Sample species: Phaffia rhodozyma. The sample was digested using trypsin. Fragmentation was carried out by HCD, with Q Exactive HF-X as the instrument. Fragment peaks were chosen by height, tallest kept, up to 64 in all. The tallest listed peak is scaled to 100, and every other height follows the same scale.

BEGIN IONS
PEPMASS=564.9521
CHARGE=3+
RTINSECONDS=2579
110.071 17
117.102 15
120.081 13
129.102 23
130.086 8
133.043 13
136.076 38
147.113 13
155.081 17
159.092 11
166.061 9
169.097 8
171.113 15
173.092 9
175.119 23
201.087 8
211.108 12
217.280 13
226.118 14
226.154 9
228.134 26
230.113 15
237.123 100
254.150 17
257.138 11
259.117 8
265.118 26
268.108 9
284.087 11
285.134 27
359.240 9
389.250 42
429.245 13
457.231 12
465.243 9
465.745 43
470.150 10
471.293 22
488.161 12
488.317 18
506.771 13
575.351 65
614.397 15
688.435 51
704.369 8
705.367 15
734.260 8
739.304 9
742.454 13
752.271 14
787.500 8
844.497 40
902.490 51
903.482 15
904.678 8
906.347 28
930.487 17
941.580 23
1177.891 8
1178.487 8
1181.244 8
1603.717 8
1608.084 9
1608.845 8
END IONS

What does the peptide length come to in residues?
15 amino acid residues.

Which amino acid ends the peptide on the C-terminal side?
Lysine (K)

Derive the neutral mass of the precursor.
1691.834 Da = 3 × (m/z − 1.00728).

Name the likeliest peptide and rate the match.
TYEGDADPGVISVK(+114.04)K
Certainty: 99%

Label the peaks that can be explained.
  237.123 a2
  575.351 y4
  688.435 y5
  389.250 y2
  136.076 Imm-Y
  906.347 b9
  265.118 b2
  941.580 y8
  129.102 y1-H2O
  471.293 y8++
  488.317 y3
  254.150 internal PGV
  752.271 b7
  147.113 y1
  429.245 internal SVK(+114.04)
  787.500 y6
  130.086 y1-NH3
  734.260 b7-H2O

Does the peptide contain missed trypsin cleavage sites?
None present.

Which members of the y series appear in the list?
y1, y2, y3, y4, y5, y6 and y8.

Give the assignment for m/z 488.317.
The peak at m/z 488.317 comes from y3, that is, the last 3 residues (VKK), charge 1+.